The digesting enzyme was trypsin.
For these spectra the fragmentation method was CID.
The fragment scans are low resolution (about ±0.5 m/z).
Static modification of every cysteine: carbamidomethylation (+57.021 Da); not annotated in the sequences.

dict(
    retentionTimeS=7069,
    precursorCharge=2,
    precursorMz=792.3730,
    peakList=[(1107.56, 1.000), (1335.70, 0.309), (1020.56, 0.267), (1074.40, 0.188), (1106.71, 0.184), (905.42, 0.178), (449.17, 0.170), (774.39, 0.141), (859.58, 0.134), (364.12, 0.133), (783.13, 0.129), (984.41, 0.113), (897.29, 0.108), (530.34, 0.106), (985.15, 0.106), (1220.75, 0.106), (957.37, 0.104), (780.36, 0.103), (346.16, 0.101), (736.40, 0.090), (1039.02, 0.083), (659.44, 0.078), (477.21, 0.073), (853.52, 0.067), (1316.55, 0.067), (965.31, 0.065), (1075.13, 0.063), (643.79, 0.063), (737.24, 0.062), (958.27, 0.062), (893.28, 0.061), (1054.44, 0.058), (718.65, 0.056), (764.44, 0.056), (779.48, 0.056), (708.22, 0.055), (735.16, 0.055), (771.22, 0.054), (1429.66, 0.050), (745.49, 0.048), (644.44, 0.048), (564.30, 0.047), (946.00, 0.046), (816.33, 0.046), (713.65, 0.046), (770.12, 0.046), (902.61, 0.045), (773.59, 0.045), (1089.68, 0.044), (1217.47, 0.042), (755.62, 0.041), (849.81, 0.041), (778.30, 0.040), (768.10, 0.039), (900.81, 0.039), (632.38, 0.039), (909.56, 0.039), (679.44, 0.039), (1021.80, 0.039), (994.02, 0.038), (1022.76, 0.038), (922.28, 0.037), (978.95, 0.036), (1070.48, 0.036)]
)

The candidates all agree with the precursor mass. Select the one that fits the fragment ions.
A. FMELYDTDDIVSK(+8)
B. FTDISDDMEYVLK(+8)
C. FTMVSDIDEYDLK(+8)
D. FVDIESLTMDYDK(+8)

Final answer: B, FTDISDDMEYVLK(+8).

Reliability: very strong, 99%
Labelled peaks:
346.16,b_3-H2O
364.12,b_3
449.17,a_4
477.21,b_4
530.34,y_4
564.30,b_5
659.44,y_5
679.44,b_6
905.42,y_7
1020.56,y_8
1054.44,b_9
1107.56,y_9
1217.47,b_10
1220.75,y_10
1316.55,b_11
1335.70,y_11
1429.66,b_12